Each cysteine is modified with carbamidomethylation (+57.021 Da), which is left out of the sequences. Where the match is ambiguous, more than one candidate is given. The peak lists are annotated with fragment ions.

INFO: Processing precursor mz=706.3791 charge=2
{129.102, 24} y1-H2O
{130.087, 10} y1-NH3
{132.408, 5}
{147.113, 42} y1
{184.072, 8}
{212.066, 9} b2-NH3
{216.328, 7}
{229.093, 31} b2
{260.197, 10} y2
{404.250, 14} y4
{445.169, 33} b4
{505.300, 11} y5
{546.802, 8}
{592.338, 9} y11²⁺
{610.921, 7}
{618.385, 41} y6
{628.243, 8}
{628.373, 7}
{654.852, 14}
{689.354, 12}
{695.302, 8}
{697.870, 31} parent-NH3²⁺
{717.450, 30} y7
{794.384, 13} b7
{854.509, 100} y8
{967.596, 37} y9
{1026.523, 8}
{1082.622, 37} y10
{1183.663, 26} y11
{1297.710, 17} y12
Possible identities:
1. NNTDIHVLTGSLK | high, 99%
Modified residues: none | Formula: C60H102N18O21 | Mass error: -2.2 ppm | Bond coverage: 11 of 12 | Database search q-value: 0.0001 | Residues the ladder does not order: G10-S11

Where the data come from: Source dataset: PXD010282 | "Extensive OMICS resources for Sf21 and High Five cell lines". The study's record names Spodoptera frugiperda and Trichoplusia ni. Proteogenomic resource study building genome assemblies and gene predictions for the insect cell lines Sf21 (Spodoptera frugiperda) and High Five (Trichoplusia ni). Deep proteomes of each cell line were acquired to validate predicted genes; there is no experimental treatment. Sample conditions: strain: High Five; material: cells; extract: tryptic peptides, high pH reversed-phase prefractionated; method: MaxQuant Andromeda peak list, HCD FTMS. Digested with trypsin. Multiply charged fragments may be listed at their singly charged m/z, since the data were charge-deconvoluted.